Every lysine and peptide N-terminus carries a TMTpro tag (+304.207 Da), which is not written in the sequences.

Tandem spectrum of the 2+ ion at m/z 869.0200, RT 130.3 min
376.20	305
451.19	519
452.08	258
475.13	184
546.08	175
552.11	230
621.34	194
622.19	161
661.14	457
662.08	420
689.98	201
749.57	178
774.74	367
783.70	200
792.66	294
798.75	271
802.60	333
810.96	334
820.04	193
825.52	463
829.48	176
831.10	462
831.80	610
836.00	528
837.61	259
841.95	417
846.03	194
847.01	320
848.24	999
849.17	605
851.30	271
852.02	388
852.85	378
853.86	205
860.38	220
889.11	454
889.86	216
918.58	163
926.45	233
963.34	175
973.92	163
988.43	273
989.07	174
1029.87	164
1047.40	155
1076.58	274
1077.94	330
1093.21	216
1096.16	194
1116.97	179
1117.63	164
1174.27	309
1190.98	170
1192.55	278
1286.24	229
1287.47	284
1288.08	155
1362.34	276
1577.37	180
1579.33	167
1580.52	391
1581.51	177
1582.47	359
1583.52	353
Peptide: AVADLDVQGIK (confident, 99%)
Chemical formula: C65[13C]14H135N15[15N]4O23 | Theoretical neutral mass: 1736.0329 Da | Error: -4.3 ppm | Explained intensity: 26% | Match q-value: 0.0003 | Neutral mass: 1736.025 Da
Ions assigned:
848.24: y5
849.17: y5 isotope
451.19: y1
661.14: b4
889.11: b6
376.20: b1
1076.58: y7
988.43: b7
621.34: y3
475.13: b2
749.57: y4
546.08: b3
963.34: y6

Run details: Material from Bacillus phage SPO1 was analysed. Protease for the digest: trypsin. The mass spectrometer used was Orbitrap Eclipse, with CID as the fragmentation method. Fragment m/z values are accurate only to about 0.5.